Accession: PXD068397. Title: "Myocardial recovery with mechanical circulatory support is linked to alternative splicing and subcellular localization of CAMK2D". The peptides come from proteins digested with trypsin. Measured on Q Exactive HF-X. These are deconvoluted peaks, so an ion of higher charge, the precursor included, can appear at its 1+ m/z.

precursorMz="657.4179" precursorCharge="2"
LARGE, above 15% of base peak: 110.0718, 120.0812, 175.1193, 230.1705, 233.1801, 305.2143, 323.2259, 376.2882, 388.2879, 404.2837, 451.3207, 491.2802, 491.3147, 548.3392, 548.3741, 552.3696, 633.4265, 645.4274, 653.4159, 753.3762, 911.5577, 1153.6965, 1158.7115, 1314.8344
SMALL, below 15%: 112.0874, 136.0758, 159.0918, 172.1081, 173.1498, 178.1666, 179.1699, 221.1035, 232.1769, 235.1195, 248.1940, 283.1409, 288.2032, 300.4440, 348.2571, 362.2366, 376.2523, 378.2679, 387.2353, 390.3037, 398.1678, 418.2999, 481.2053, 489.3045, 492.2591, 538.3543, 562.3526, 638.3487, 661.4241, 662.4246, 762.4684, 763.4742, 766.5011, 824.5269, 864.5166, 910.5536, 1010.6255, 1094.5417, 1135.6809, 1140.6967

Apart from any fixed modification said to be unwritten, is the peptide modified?
Yes. To report: a TMTpro tag on the N-terminus and a TMTpro tag on K7.

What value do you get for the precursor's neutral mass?
Result 1312.821 Da; calc: (m/z − 1.00728) × 2.

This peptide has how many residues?
Residues: 7.

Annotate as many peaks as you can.
451.3207 -> y1 | 552.3696 -> y2 | 653.4159 -> y3 | 766.5011 -> y4 | 910.5536 -> y6 | 404.2837 -> b1 | 491.3147 -> b2 | 548.3392 -> b3 | 661.4241 -> b4 | 762.4684 -> b5 | 376.2882 -> a1 | 633.4265 -> a4 | 305.2143 -> whole tag

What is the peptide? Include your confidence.
[+304.2071]-VSGLTTK[+304.2071] [near certain]